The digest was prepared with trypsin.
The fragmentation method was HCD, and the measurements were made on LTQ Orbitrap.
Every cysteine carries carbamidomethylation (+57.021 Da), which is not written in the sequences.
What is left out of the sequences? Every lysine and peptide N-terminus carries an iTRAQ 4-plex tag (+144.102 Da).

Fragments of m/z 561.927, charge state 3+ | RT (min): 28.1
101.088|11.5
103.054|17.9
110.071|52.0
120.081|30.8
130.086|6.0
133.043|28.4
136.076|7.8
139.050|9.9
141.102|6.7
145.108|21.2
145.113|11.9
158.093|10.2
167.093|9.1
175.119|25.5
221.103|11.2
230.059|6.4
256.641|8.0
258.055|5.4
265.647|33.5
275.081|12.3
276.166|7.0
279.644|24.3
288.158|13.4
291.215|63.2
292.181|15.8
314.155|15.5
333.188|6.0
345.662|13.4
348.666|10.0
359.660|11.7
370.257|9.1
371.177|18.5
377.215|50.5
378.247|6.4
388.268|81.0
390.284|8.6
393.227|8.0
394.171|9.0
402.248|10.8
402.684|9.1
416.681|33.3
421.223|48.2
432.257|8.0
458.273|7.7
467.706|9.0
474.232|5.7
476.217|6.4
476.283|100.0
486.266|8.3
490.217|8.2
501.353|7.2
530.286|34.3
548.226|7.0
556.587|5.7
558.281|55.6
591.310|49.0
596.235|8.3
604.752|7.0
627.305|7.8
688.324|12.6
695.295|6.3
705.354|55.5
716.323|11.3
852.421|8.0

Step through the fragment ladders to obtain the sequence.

A neutral mass of 1682.759 Da follows from the precursor at m/z 561.927 with charge 3+.

In the y series, reading runs from the C-terminus and begins at water plus a proton (19.018):
y1 175.119: +156.101 = R
y2 276.166: +101.047 = T
y3 377.215: +101.049 = T
y4 476.283: +99.068 = V
y5 591.310: +115.027 = D
y6 705.354: +114.044 = N
y7 852.421: +147.067 = F
Whole peptide (MH+) minus the last y ion: 831.35 = a gap that this step does not resolve

b series, reading in from the N-terminus, initial value a proton (1.007):
b1 292.181: +291.174 = F with the terminal +144.10
b2 421.223: +129.042 = E
b3 558.281: +137.058 = H

The complement of y 852.421 lies 274.07 from b 558.281: a gap that could be C(+57.02) + N

Reading, N- to C-terminus: FEH{274.07}FNDVTTR (unresolved stretches are given as masses).

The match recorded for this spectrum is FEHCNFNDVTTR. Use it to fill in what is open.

The gap of 274.07 is C(cam)N, calculated 274.074.
The whole peptide comes to 1682.759 Da, against 1682.759 measured.

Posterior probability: 99%
Peak assignments:
  110.071 immonium H
  120.081 immonium F
  133.043 immonium C(cam)
  145.108 whole tag
  158.093 y1-NH3
  175.119 y1
  275.081 int(CN)
  276.166 y2
  279.644 b3^2
  292.181 b1
  359.660 b4^2
  377.215 y3
  393.227 a2
  416.681 b5^2
  421.223 b2
  458.273 y4-H2O
  476.217 int(FNDV)
  476.283 y4
  490.217 b6^2
  530.286 a3
  558.281 b3
  591.310 y5
  596.235 b8-NH3^2
  604.752 b8^2
  688.324 y6-NH3
  705.354 y6
  852.421 y7